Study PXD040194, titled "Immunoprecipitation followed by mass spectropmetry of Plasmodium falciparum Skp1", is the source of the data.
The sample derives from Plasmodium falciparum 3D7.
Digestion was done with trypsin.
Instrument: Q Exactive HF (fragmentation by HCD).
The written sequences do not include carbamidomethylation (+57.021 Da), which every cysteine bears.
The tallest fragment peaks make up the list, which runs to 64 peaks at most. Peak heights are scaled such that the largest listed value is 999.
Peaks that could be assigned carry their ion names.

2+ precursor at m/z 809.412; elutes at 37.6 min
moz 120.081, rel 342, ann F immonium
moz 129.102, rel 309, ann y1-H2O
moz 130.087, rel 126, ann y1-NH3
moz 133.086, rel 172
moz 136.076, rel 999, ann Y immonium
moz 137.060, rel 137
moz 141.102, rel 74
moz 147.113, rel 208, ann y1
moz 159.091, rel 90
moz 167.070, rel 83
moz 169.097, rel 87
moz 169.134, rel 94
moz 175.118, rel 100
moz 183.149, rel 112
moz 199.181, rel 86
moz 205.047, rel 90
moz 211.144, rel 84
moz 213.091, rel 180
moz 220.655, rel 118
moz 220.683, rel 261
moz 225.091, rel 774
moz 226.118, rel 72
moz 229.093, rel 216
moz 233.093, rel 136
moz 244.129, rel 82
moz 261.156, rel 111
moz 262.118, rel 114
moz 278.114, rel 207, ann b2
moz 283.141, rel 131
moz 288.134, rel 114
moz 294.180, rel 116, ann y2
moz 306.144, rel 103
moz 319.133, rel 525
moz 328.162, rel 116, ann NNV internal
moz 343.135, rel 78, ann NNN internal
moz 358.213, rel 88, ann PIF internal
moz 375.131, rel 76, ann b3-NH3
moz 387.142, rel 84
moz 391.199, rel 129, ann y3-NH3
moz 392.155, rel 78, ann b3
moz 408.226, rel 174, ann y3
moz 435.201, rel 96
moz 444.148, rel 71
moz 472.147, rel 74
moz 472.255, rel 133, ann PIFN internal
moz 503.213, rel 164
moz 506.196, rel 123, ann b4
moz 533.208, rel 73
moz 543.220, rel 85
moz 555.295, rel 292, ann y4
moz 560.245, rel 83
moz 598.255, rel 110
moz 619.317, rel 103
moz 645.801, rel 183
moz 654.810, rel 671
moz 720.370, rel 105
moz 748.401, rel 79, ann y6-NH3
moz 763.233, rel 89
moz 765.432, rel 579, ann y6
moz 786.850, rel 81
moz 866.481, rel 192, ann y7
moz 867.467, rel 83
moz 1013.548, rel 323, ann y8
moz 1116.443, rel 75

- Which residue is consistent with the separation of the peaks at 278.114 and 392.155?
  Observed 114.041, residue mass 114.043, matched to asparagine (N).

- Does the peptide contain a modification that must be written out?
  No modifications to list.

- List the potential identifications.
  YNNNVFTPIFNFK (0.90)

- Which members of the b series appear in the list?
  b2, b3 and b4.

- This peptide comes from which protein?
  Uncharacterized protein (PF3D7_1410700, Q8ILY8), residues 255 to 267.

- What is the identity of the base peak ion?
  That's Y immonium at m/z 136.076, in other words the immonium ion of tyrosine.